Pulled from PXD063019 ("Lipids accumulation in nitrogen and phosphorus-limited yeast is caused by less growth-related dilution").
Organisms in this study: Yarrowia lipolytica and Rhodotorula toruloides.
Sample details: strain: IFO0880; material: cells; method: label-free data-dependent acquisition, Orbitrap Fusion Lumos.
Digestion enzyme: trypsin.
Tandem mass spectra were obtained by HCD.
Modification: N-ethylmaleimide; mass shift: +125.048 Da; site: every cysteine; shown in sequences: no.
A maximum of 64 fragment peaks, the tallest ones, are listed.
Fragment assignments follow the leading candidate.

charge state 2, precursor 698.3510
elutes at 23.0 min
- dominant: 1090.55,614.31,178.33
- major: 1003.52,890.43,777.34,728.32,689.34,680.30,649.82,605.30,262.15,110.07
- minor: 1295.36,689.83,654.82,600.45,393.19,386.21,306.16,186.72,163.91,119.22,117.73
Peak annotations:
262.15	y2 +SR
777.34	y7
890.43	y8 +I
1003.52	y9 +I
1090.55	y10 +S
614.31	y11^2 +H
649.82	y12^2 +A
306.16	b3 +PAH
393.19	b4 +S
605.30	y11-H2O^2
689.34	precursor-H2O^2
689.83	precursor-NH3^2
110.07	immonium H
Possible sequences: {"PAHSIINQASDSR": "99%"}
PTMs: none; Theoretical neutral mass: 1394.6902 Da; Explained intensity: 68%; Cleavages seen: 7 of 12; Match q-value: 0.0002